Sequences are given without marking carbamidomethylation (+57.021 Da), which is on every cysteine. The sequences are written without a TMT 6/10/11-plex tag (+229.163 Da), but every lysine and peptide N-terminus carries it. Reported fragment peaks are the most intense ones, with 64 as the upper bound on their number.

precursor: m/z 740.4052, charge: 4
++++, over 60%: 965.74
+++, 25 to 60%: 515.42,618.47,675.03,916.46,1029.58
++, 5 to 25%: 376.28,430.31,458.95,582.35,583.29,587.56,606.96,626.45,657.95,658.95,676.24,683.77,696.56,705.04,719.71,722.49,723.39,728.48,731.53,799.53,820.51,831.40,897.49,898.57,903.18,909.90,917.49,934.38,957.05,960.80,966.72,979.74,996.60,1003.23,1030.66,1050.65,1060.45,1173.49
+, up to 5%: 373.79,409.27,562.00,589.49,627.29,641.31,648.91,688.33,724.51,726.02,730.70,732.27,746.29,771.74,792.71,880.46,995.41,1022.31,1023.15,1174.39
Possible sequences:
- VM[+15.9949]AQALGIPATECEFVGSLPVIVVGR | 90%
Mass error: -0.1 ppm
Matched intensity: 37%
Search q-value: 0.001
Organism: Homo sapiens
Precursor neutral mass: 2957.592 Da
Order not fixed by the main ion series: V1-L6, P9-V16, G17-I22, V23-R26
Labelled peaks:
430.31,y4
996.60,y10
965.74,y18++
1050.65,y20++ +GI
916.46,b7
458.95,b7++
1029.58,b8 +I
515.42,b8++
722.49,y7-NH3
831.40,y15++ or a6
917.49,b7 isotope
1030.66,b8 isotope

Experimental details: The specimen is from Homo sapiens. Recorded for this sample: fraction: 17. Digestion of the proteins employed trypsin. Spectra from Orbitrap Fusion Lumos, fragmentation method CID. Fragment tolerance: 0.5 m/z.